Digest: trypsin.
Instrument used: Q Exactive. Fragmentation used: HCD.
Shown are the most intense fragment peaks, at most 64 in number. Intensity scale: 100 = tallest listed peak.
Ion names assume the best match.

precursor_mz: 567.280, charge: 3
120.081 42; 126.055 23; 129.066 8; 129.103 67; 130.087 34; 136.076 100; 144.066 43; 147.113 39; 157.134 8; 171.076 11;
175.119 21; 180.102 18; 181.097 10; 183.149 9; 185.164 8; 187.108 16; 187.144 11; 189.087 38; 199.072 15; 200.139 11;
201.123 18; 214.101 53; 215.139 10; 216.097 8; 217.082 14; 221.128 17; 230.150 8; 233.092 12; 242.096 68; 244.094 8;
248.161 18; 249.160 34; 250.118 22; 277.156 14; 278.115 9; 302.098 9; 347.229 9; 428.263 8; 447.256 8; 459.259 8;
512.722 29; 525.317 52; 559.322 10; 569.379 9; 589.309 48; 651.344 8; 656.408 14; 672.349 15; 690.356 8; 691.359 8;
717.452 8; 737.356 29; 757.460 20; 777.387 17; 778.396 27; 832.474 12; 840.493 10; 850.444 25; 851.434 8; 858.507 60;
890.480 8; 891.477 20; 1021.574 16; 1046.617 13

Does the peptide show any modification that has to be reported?
Yes. To report: carbamidomethylation on C5.

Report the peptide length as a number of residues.
14 residues in total.

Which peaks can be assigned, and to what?
147.113 y1 +K | 248.161 y2 +T | 347.229 y3 +V | 717.452 y6 +KIE | 832.474 y7 +D | 1046.617 y9 +TL | 217.082 b2 +DT | 129.103 y1-H2O | 130.087 y1-NH3 | 230.150 y2-H2O | 199.072 b2-H2O | 189.087 a2 | 136.076 imm Y

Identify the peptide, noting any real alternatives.
DTNYC(cam)TLDKIEVTK, 99%

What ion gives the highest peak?
m/z 136.076 is assigned as imm Y, that is, the immonium ion of tyrosine.